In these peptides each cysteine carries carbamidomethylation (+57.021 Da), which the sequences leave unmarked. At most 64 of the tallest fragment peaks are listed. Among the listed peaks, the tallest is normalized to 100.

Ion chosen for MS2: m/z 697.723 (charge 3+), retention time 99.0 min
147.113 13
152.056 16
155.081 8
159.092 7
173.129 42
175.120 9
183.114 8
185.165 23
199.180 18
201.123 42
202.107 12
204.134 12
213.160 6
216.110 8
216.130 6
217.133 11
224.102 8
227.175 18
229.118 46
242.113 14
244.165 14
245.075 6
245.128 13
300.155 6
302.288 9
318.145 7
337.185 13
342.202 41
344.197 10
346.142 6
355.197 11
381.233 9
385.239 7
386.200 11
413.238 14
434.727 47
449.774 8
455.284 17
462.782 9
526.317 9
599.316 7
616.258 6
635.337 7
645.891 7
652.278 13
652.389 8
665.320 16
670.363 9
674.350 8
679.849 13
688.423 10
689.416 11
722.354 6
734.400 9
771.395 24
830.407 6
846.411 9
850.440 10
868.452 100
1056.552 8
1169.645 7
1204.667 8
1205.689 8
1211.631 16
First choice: DIILAPGSLPFVPPGVQADGK - 99%
Elemental formula: C97H155N23O28
Matched intensity: 57%
Bonds covered: 10 of 20
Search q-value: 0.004
Protein: Dihydrolipoamide dehydrogenase (GCSL, D8LL48)
Organism: Ectocarpus siliculosus
Measured neutral mass: 2090.147 Da
Residues the ladder does not order: D1-I2, P6-L9, P10-V12, G15-D19
Labelled peaks: {"868.45": "y9", "434.73": "y9²⁺", "229.12": "b2", "201.12": "a2", "342.20": "b3", "771.40": "y8", "227.18": "internal II", "199.18": "internal II-CO", "455.28": "b4", "1211.63": "y12", "242.11": "internal PGS", "147.11": "y1", "245.13": "internal PF", "204.13": "y2", "355.20": "internal PGSL", "217.13": "internal PF-CO", "386.20": "y8²⁺", "850.44": "y9-H2O", "344.20": "internal PFV", "526.32": "b5", "224.10": "internal PGS-H2O", "674.35": "y7", "1205.69": "b12-H2O", "155.08": "internal PG", "599.32": "y6-H2O", "300.16": "y6-H2O²⁺"}

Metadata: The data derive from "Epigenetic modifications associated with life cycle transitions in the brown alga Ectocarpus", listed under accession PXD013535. Derived from Ectocarpus siliculosus. Sample conditions: strain: Ec32; material: histones from isolated nuclei; extract: acid-extracted histones, SDS-PAGE gel band, protease digest. Protease used: trypsin. Acquired on Q Exactive HF-X with HCD.